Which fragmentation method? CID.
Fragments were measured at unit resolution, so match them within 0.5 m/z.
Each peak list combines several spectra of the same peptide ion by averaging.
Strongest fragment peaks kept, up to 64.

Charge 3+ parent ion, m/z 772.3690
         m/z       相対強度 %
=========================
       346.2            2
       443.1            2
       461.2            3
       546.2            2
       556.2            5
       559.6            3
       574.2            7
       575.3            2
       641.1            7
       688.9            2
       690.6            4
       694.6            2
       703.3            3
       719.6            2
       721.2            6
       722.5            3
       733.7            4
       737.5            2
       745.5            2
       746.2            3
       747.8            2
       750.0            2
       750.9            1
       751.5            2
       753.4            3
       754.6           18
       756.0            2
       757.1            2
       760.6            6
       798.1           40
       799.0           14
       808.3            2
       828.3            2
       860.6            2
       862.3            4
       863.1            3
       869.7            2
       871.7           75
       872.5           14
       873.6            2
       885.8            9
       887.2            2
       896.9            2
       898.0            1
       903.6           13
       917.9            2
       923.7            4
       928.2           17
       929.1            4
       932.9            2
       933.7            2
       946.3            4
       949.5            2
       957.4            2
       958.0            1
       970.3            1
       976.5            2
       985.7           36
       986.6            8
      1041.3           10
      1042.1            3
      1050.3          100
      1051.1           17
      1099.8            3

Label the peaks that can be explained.
1050.3 = y17 2+, 871.7 = y14 2+, 798.1 = y13 2+, 985.7 = y16 2+, 754.6 = y12 2+, 928.2 = y15 2+, 1041.3 = y17-H2O 2+, 641.1 = y10 2+, 574.2 = b5, 721.2 = b6, 556.2 = b5-H2O, 690.6 = y11 2+, 703.3 = b6-H2O, 461.2 = b4, 443.1 = b4-H2O, 575.3 = b5 isotope

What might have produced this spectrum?
SEEDLFSQVYEDVKQELEK
P(correct): 0.99